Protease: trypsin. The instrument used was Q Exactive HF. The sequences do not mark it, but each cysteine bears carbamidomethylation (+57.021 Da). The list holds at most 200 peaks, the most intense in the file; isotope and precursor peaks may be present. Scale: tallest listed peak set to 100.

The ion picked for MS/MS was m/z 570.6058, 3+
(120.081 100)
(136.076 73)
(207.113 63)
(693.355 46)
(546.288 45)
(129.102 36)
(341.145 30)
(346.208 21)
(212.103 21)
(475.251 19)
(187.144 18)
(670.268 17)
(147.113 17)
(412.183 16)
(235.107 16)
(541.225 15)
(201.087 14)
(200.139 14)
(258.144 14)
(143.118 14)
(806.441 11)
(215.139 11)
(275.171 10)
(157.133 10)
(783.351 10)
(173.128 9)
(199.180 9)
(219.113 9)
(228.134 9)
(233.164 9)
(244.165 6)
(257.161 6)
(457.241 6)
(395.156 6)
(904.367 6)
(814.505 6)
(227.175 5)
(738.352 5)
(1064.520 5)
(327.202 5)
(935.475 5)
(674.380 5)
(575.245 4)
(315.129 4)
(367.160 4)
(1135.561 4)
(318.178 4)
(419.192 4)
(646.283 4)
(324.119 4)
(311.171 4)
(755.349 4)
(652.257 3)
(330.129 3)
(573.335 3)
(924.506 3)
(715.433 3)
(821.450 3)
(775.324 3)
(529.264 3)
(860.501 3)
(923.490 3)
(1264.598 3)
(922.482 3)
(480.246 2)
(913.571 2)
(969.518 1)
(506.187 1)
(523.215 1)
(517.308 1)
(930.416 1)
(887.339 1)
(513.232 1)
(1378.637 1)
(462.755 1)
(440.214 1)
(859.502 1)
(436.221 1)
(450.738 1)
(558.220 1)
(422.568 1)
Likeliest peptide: AYPNEAEELFAEAQK
Est. probability: 99%
Chemical formula: C76H112N18O27 | Theoretical neutral mass: 1708.7944 Da | Precursor error: +0.7 ppm | Explained intensity: 76% | Cleavages seen: 13 of 14 | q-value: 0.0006
Explained peaks: 120.08 -> imm F, 136.08 -> imm Y, 207.11 -> a2, 693.36 -> y6, 546.29 -> y5, 129.10 -> y1-H2O, 341.15 -> internal PNE, 346.21 -> y3, 212.10 -> internal PN, 475.25 -> y4, 670.27 -> internal PNEAEE, 147.11 -> y1, 412.18 -> internal PNEA, 235.11 -> b2, 541.23 -> internal PNEAE, 201.09 -> internal EA, 258.14 -> y2-NH3, 806.44 -> y7, 275.17 -> y2, 219.11 -> internal FA, 257.16 -> y2-H2O, 457.24 -> y4-H2O, 904.37 -> b8, 738.35 -> y13++, 1064.52 -> y9, 935.48 -> y8, 575.25 -> b5, 315.13 -> internal NEA, 1135.56 -> y10, 419.19 -> internal FAEA, 646.28 -> b6, 330.13 -> internal EAE, 775.32 -> b7, 529.26 -> y5-NH3, 1264.60 -> y11, 887.34 -> b8-NH3, 1378.64 -> y12, 558.22 -> b5-NH3